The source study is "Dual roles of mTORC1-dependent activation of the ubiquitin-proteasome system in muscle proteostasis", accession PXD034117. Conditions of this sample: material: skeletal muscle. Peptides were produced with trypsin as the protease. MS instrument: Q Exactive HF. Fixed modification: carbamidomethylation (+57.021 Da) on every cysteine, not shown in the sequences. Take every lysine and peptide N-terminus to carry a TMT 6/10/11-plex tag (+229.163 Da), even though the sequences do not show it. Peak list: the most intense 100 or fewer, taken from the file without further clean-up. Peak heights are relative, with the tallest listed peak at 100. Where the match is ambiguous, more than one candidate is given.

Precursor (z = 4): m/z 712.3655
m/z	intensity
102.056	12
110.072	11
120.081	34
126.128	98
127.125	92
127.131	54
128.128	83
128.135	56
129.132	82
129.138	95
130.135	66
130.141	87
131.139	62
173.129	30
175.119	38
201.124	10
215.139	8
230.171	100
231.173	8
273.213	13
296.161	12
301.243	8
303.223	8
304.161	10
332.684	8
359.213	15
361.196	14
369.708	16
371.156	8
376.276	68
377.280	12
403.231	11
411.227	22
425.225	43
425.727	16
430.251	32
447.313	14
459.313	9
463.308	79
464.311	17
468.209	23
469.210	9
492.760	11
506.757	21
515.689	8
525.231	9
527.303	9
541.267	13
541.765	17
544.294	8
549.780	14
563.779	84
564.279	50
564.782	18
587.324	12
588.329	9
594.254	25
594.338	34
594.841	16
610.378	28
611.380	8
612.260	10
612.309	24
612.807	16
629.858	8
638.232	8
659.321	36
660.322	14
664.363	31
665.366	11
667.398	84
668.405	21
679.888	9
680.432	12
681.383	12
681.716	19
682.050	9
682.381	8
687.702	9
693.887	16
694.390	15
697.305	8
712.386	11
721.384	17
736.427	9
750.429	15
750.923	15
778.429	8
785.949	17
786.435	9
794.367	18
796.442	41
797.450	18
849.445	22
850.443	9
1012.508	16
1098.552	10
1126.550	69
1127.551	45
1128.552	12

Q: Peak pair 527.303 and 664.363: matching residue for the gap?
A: The residue mass of histidine (H) is 137.059, which matches the gap of 137.060.

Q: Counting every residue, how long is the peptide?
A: 23 amino acid residues.

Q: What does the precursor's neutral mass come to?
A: 2845.433 Da. Working: subtract the proton mass 1.00728 from the m/z, then multiply by 4.

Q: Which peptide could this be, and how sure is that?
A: EAPHGQYNPPTGDGSLSIEGFSK
Estimated probability: 99%

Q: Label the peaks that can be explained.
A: 376.276: y1, 463.308: y2, 610.378: y3, 667.398: y4, 796.442: y5, 359.213: b1, 430.251: b2, 527.303: b3, 664.363: b4, 332.684: b4++, 721.384: b5, 361.196: b5++, 849.445: b6, 425.225: b6++, 1012.508: b7, 506.757: b7++, 1126.550: b8, 563.779: b8++, 612.309: b9++, 778.429: y5-H2O, 1098.552: a8, 173.129: SL-CO internal, 201.124: SL internal, 296.161: PPT internal, 371.156: PTGD internal, 468.209: PPTGD internal, 525.231: PPTGDG internal, 697.305: PHGQYN internal, 102.056: immonium E, 110.072: immonium H, 120.081: immonium F, 230.171: cleaved tag, 126.128: reporter ion, 127.125: reporter ion, 127.131: reporter ion, 128.128: reporter ion, 128.135: reporter ion, 129.132: reporter ion, 129.138: reporter ion, 130.135: reporter ion, 130.141: reporter ion, 131.139: reporter ion, 231.173: cleaved tag isotope, 377.280: y1 isotope, 425.727: b6++ isotope, 464.311: y2 isotope, 469.210: PPTGD internal isotope, 564.279: b8++ isotope, 564.782: b8++ 2nd isotope, 611.380: y3 isotope, 612.807: b9++ isotope, 665.366: b4 isotope, 668.405: y4 isotope, 797.450: y5 isotope, 850.443: b6 isotope, 1127.551: b8 isotope, 1128.552: b8 2nd isotope

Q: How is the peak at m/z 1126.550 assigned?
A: The m/z 1126.550 peak is b8, meaning the first 8 residues (EAPHGQYN), charge 1+.

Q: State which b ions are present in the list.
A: b1, b2, b3, b4, b5, b6, b7, b8 and b9.

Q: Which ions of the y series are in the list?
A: y1, y2, y3, y4 and y5.